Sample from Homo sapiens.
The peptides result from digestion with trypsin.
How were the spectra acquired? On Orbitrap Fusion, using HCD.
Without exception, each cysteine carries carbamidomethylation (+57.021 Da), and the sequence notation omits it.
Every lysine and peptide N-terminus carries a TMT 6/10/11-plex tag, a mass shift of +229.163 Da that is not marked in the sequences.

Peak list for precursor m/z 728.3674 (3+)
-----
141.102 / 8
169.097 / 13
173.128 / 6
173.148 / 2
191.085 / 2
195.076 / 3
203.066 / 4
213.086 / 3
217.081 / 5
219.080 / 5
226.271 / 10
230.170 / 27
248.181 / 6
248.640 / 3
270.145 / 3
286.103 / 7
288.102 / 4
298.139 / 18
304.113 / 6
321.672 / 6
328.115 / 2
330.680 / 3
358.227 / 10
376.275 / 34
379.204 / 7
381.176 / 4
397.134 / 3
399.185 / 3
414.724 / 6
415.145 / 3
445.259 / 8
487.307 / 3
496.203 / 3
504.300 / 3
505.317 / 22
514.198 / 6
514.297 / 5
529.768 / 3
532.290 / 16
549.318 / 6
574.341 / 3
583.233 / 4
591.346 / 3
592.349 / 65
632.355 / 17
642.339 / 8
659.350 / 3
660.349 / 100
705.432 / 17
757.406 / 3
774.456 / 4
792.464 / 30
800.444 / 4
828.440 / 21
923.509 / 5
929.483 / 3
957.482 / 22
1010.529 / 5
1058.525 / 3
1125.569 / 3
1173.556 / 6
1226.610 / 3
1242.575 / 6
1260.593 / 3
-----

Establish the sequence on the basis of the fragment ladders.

In neutral form, the 3+ precursor at m/z 728.3674 has a mass of 2182.080 Da.

y series (read from the C-terminus; start 19.018, water plus a proton):
y1 376.275: +357.257 = K(+229.16)
y2 505.317: +129.042 = E
y3 592.349: +87.032 = S
y4 705.432: +113.083 = L/I
y5 792.464: +87.032 = S
y6 923.509: +131.045 = M
y7 1010.529: +87.020 = S
y8 1125.569: +115.040 = D
y9 1226.610: +101.041 = T
What remains between the final y ion and the whole peptide (MH+)? 956.48 = an open gap

b series, read from the N-terminus, starting from a proton (1.007):
b1 358.227: +357.220 = Q with the terminal +229.16
b2 445.259: +87.032 = S
b3 532.290: +87.031 = S
b4 660.349: +128.059 = Q
b5 757.406: +97.057 = P
b6 828.440: +71.034 = A
b7 957.482: +129.042 = E
b8 1058.525: +101.043 = T
b9 1173.556: +115.031 = D
b10 1260.593: +87.037 = S

Matched to QSSQPAETDSMSLSEK, 2182.083 Da calc. Caveat: nothing in these steps tells L from I.

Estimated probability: 0.99
Peaks accounted for: 376.275 y1, 505.317 y2, 592.349 y3, 705.432 y4, 792.464 y5, 923.509 y6, 1010.529 y7, 1125.569 y8, 1226.610 y9, 358.227 b1, 445.259 b2, 532.290 b3, 660.349 b4, 757.406 b5, 828.440 b6, 957.482 b7, 1058.525 b8, 1173.556 b9, 1260.593 b10, 487.307 y2-H2O, 574.341 y3-H2O, 774.456 y5-H2O, 642.339 b4-H2O, 1242.575 b10-H2O, 504.300 a3, 632.355 a4, 800.444 a6, 929.483 a7, 141.102 int(PA-CO), 169.097 int(PA), 191.085 int(SM-CO), 203.066 int(DS), 217.081 int(TD), 219.080 int(SM), 286.103 int(TDS-H2O), 298.139 int(PAE), 304.113 int(TDS), 399.185 int(PAET), 230.170 tag ion